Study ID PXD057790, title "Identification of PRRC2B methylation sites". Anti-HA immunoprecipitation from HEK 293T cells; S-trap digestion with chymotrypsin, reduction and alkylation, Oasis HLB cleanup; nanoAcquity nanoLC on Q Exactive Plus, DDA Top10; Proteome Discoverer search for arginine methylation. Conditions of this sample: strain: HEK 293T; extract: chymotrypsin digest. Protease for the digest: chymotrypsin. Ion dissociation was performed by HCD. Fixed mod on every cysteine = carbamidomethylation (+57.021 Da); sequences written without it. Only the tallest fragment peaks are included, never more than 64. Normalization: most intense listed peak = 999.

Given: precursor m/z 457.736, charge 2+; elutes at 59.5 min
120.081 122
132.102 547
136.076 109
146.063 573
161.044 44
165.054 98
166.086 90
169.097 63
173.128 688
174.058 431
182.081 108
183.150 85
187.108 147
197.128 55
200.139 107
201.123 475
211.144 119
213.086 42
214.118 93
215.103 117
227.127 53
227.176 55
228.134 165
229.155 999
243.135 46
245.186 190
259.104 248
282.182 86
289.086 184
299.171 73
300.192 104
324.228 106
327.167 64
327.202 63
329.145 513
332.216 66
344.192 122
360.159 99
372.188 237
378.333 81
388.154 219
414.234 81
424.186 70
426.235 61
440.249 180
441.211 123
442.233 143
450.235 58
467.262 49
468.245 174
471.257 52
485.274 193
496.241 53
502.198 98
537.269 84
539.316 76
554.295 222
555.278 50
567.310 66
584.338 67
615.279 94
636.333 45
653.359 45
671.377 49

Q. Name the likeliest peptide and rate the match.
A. (+42.01)-MDVNIAPL
Match confidence: almost certain

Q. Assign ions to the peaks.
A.
229.155,y2
146.063,a1
132.102,y1
329.145,int DVN
174.058,b1
388.154,b3
289.086,b2
442.233,int DVNI
211.144,y2-H2O
300.192,y3
360.159,a3
502.198,b4
615.279,b5
282.182,y3-H2O
299.171,int NIA
327.202,int VNI